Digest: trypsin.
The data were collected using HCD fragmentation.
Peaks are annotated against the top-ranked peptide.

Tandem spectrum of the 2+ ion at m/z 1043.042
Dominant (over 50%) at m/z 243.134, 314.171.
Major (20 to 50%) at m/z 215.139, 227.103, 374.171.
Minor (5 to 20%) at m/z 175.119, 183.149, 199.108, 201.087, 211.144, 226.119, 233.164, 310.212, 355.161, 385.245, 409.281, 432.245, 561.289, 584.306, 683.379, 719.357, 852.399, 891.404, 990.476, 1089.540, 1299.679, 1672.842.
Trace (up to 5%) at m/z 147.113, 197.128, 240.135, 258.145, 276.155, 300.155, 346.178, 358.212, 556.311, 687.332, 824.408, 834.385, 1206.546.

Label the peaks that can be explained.
147.113 -> y1 +K, 276.155 -> y2 +E, 432.245 -> y4 +GV, 561.289 -> y5 +E, 719.357 -> y7 +SA, 834.385 -> y8 +D, 891.404 -> y9 +G, 990.476 -> y10 +V, 1089.540 -> y11 +V, 1299.679 -> y13 +PL, 1672.842 -> y16 +PEF, 243.134 -> b2 +IE, 314.171 -> b3 +A, 258.145 -> y2-H2O, 215.139 -> a2, 183.149 -> int(PL-CO), 197.128 -> int(VP), 199.108 -> int(PE-CO), 201.087 -> int(EA), 211.144 -> int(PL), 227.103 -> int(PE), 300.155 -> int(EAV), 310.212 -> int(PLV), 358.212 -> int(FPL), 374.171 -> int(PEF), 409.281 -> int(PLVV), 584.306 -> int(PEFPL), 683.379 -> int(PEFPLV)

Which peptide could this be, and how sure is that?
IEAVPEFPLVVGDSAEGVEK - secure, 99%

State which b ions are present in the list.
b2 and b3.

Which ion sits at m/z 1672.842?
The ion observed at m/z 1672.842 is y16. It represents the last 16 residues (PEFPLVVGDSAEGVEK), charge 1+.

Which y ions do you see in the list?
y1, y2, y4, y5, y7, y8, y9, y10, y11, y13 and y16.